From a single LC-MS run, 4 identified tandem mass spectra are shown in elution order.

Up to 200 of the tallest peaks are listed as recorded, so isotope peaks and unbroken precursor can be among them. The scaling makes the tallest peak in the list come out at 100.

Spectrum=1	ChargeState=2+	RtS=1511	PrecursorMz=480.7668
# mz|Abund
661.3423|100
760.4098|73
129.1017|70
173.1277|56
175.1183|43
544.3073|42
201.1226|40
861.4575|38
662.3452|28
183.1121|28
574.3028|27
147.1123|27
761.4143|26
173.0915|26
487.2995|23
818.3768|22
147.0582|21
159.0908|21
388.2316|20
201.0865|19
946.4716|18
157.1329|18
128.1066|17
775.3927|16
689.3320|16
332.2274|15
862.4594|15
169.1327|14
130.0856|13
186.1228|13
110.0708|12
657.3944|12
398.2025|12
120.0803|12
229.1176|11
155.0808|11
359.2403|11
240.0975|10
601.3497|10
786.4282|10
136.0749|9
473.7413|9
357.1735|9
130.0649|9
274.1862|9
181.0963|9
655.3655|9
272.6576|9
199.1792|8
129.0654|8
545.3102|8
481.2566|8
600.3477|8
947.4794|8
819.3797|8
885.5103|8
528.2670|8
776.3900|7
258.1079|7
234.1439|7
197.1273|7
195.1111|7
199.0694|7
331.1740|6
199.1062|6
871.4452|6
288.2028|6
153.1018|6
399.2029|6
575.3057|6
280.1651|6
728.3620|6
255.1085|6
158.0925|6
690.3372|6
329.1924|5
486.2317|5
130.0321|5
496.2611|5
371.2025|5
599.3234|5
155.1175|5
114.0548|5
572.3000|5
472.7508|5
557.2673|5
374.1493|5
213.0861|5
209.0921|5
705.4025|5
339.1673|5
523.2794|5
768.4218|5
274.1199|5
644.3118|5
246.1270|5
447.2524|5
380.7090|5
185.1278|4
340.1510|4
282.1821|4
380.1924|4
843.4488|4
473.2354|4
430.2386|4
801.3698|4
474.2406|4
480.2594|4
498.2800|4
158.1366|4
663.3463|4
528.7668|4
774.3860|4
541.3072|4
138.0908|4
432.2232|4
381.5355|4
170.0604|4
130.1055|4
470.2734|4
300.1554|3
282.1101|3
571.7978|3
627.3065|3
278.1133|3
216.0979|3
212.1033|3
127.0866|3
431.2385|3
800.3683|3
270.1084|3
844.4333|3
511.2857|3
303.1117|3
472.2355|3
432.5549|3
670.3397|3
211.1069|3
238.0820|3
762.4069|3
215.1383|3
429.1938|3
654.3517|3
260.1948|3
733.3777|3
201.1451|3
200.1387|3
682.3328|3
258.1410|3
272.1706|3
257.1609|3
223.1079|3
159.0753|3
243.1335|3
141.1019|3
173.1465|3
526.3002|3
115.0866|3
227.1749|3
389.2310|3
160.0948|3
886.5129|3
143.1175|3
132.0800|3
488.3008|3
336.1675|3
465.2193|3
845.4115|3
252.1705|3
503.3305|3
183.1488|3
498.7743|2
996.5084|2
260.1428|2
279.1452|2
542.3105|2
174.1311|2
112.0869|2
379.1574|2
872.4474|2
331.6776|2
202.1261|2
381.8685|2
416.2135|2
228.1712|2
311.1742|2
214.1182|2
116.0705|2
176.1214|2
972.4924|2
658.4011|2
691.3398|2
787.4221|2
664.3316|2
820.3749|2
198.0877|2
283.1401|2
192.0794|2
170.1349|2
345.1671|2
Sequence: VTVC[+71.0371]QALR
P(correct): 0.90
Fragment assignments:
112.0869 → imm R-NH3
158.0925 → y1-NH3
173.1277 → a2
174.1311 → a2 13C
175.1183 → y1
176.1214 → y1 13C
183.1121 → b2-H2O
201.1226 → b2
202.1261 → b2 13C
282.1821 → b3-H2O
288.2028 → y2
331.1740 → y5^2
331.6776 → y5^2 13C
359.2403 → y3
374.1493 → internal C[+71.0371]QA
380.7090 → y6^2
470.2734 → y4-NH3
487.2995 → y4
488.3008 → y4 13C
644.3118 → y5-NH3
661.3423 → y5
662.3452 → y5 13C
663.3463 → y5 13C2
760.4098 → y6
761.4143 → y6 13C
843.4488 → y7-H2O
844.4333 → y7-NH3
861.4575 → y7
862.4594 → y7 13C
Probable second peptide in the scan: AEVEQVELPDGKK, 3+, precursor 481.25. Ions: y1 147.1123, b2 201.0865, b3 300.1554, y3 332.2274, b4 429.1938, y4 447.2524, y5 544.3073, y6 657.3944, y7 786.4282

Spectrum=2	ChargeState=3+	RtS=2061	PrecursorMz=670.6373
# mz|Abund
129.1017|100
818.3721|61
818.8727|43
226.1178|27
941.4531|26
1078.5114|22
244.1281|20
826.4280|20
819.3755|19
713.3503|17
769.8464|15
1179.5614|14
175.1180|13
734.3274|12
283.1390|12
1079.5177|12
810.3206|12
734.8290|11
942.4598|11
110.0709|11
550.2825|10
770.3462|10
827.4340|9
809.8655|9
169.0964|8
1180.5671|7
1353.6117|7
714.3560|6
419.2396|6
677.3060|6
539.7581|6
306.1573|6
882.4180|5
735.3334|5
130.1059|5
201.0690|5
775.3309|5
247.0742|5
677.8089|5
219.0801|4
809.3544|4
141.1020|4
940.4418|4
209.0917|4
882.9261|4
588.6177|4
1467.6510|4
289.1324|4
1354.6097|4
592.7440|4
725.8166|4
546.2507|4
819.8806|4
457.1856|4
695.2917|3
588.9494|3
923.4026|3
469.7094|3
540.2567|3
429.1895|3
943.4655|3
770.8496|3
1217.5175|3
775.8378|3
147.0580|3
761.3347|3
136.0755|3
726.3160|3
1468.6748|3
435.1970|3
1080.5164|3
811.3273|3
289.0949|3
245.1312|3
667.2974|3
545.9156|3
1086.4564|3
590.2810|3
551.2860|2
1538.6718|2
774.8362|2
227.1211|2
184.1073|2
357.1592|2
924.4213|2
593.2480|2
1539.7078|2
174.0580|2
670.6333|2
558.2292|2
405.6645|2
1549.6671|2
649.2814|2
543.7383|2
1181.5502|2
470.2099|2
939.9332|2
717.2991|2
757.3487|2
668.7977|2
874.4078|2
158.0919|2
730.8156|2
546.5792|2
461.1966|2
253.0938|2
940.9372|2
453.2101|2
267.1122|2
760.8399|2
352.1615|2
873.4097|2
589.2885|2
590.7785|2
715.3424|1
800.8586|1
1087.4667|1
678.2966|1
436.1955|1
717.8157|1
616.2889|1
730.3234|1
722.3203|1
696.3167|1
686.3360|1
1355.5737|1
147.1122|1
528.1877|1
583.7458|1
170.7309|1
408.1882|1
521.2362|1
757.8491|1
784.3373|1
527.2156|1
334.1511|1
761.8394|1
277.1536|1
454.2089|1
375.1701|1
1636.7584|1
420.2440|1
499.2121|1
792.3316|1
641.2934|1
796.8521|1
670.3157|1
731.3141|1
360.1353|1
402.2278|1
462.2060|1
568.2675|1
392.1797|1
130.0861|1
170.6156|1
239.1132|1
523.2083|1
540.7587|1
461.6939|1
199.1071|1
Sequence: MDKPANC[+71.0371]THDLYMIMR
P(correct): 0.90
Fragment assignments:
110.0709 → imm H
136.0755 → imm Y
141.1020 → internal PA-CO
158.0919 → y1-NH3
169.0964 → internal PA
175.1180 → y1
219.0801 → a2
239.1132 → internal TH
244.1281 → internal DK
245.1312 → internal MI
247.0742 → b2
253.0938 → internal HD
277.1536 → internal LY
283.1390 → internal PAN
289.0949 → internal NC[+71.0371]
289.1324 → y2-NH3
306.1573 → y2
357.1592 → b3-H2O
375.1701 → b3
392.1797 → internal DLY
419.2396 → y3
420.2440 → y3 13C
457.1856 → internal PANC[+71.0371]
528.1877 → internal C[+71.0371]THD
539.7581 → y8^2
540.2567 → y8^2 13C
540.7587 → y8^2 13C2
545.9156 → y13^3
546.2507 → y13^3 13C
550.2825 → y4
551.2860 → y4 13C
558.2292 → internal PANC[+71.0371]T
588.6177 → y14^3
588.9494 → y14^3 13C
589.2885 → y14^3 13C2
590.2810 → y9^2
590.7785 → y9^2 13C
592.7440 → b10^2
593.2480 → b10^2 13C
649.2814 → b11^2
668.7977 → y10-NH3^2
670.6333 → precursor^3
677.3060 → y10^2
677.8089 → y10^2 13C
695.2917 → internal PANC[+71.0371]TH
696.3167 → y5-NH3
713.3503 → y5
714.3560 → y5 13C
725.8166 → y11-NH3^2
726.3160 → y11-NH3^2 13C
730.8156 → b12^2
731.3141 → b12^2 13C
734.3274 → y11^2
734.8290 → y11^2 13C
735.3334 → y11^2 13C2
760.8399 → y12-H2O^2
761.3347 → y12-NH3^2
761.8394 → y12-NH3^2 13C
769.8464 → y12^2
770.3462 → y12^2 13C
770.8496 → y12^2 13C2
809.8655 → y13-NH3^2
818.3721 → y13^2
818.8727 → y13^2 13C
819.3755 → y13^2 13C2
819.8806 → y13^2 13C3
826.4280 → y6
827.4340 → y6 13C
873.4097 → y14-H2O^2
882.4180 → y14^2
882.9261 → y14^2 13C
924.4213 → y7-NH3
939.9332 → y15^2
940.4418 → y15^2 13C
940.9372 → y15^2 13C2
941.4531 → y7
942.4598 → y7 13C
943.4655 → y7 13C2
1078.5114 → y8
1079.5177 → y8 13C
1080.5164 → y8 13C2
1179.5614 → y9
1180.5671 → y9 13C
1353.6117 → y10
1354.6097 → y10 13C
1467.6510 → y11
1538.6718 → y12

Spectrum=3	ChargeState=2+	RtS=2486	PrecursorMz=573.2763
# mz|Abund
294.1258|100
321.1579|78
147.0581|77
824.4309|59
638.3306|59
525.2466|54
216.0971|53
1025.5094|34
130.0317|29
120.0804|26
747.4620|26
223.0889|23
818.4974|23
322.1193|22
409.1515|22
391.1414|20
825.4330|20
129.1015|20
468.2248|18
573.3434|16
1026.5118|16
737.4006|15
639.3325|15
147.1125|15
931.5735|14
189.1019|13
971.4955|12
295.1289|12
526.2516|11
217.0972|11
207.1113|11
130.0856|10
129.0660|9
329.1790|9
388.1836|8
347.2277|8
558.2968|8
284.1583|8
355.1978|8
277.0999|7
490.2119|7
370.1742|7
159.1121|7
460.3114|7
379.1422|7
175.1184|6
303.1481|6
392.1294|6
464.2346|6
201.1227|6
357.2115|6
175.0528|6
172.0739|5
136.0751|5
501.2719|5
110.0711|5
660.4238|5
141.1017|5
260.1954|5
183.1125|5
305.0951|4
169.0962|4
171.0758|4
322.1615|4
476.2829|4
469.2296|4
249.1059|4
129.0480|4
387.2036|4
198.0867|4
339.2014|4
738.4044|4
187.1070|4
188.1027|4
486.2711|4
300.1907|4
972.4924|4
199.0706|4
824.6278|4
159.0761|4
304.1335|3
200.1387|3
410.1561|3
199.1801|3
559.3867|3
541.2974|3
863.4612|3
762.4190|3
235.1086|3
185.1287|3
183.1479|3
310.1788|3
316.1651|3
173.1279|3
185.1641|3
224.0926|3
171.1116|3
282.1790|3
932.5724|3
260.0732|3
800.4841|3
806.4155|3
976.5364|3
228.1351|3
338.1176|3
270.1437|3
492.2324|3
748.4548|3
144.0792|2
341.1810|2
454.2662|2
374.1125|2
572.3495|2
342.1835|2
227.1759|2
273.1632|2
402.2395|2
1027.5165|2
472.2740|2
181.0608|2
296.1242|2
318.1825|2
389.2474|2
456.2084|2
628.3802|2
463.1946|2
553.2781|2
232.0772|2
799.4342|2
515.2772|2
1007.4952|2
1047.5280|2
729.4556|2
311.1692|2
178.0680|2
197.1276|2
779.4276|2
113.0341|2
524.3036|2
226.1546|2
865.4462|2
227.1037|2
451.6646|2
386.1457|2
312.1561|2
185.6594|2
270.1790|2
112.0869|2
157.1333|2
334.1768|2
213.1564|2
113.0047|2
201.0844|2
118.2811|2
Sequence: C[+71.0371]FSVLGFC[+71.0371]K
P(correct): 0.90
Fragment assignments:
120.0804 → imm F
129.1015 → y1-H2O
130.0856 → y1-NH3
147.0581 → a1
147.1125 → y1
159.1121 → internal SV-CO
169.0962 → internal SV-H2O
171.1116 → internal LG
187.1070 → internal SV
207.1113 → internal FS-CO
217.0972 → internal FS-H2O
235.1086 → internal FS
270.1790 → internal VLG
282.1790 → internal SVL-H2O
294.1258 → a2
295.1289 → a2 13C
300.1907 → internal SVL
303.1481 → y2-H2O
304.1335 → y2-NH3
316.1651 → internal FSV-H2O
318.1825 → internal LGF
321.1579 → y2
322.1193 → b2
322.1615 → y2 13C
334.1768 → internal FSV
357.2115 → internal SVLG
379.1422 → internal GFC[+71.0371]
391.1414 → b3-H2O
409.1515 → b3
410.1561 → b3 13C
468.2248 → y3
469.2296 → y3 13C
490.2119 → b4-H2O
525.2466 → y4
526.2516 → y4 13C
638.3306 → y5
639.3325 → y5 13C
737.4006 → y6
738.4044 → y6 13C
806.4155 → y7-H2O
824.4309 → y7
825.4330 → y7 13C
971.4955 → y8
972.4924 → y8 13C
Probable second peptide in the scan: TNLASTVLSLK, 2+, precursor 573.84. Ions: b2 216.0971, y2 260.1954, b3 329.1790, y3 347.2277, y4 460.3114, y6 660.4238, y7 747.4620, y8 818.4974, y9 931.5735

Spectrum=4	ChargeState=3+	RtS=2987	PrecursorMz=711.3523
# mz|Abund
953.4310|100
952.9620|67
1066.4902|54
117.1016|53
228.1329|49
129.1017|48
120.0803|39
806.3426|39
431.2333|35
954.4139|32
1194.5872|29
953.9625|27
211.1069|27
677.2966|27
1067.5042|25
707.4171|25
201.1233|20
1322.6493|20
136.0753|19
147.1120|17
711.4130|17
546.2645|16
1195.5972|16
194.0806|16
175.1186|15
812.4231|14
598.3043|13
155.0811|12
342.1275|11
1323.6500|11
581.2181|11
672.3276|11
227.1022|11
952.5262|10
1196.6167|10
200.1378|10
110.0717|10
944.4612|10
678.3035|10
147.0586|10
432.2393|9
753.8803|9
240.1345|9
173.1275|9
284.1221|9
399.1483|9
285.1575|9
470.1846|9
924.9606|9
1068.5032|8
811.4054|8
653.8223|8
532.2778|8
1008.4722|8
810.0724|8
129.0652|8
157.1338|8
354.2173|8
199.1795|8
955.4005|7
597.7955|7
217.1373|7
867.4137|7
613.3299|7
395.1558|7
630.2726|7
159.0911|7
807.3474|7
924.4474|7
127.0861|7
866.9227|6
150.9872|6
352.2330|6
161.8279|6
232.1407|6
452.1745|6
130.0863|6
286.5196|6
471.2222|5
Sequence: VQGPEDALQKLFEMDAQGR
P(correct): 0.99
Fragment assignments:
120.0803 → imm F
127.0861 → internal GP-CO
155.0811 → internal GP
175.1186 → y1
200.1378 → a2
211.1069 → b2-NH3
227.1022 → internal PE
228.1329 → b2
232.1407 → y2
284.1221 → internal GPE
285.1575 → b3
342.1275 → internal PED
395.1558 → y7-NH3^2
399.1483 → internal GPED
431.2333 → y4
432.2393 → y4 13C
546.2645 → y5
597.7955 → y10^2
677.2966 → y6
678.3035 → y6 13C
753.8803 → y13^2
806.3426 → y7
807.3474 → y7 13C
811.4054 → y14^2
866.9227 → y15-H2O^2
867.4137 → y15-NH3^2
924.4474 → y16^2
944.4612 → y17-NH3^2
952.9620 → y17^2
953.4310 → y8
1008.4722 → y18-NH3^2
1066.4902 → y9
1194.5872 → y10
1195.5972 → y10 13C
1322.6493 → y11
1323.6500 → y11 13C

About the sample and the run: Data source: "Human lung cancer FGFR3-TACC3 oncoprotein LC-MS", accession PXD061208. The sample was obtained from Homo sapiens. Recorded for this sample: strain: A549; material: cell lysate immunoprecipitate; genotype: FGFR3 overexpression; extract: anti-FLAG immunoprecipitation. The peptides result from digestion with trypsin. Instrument: Orbitrap Exploris 480; fragmentation: HCD.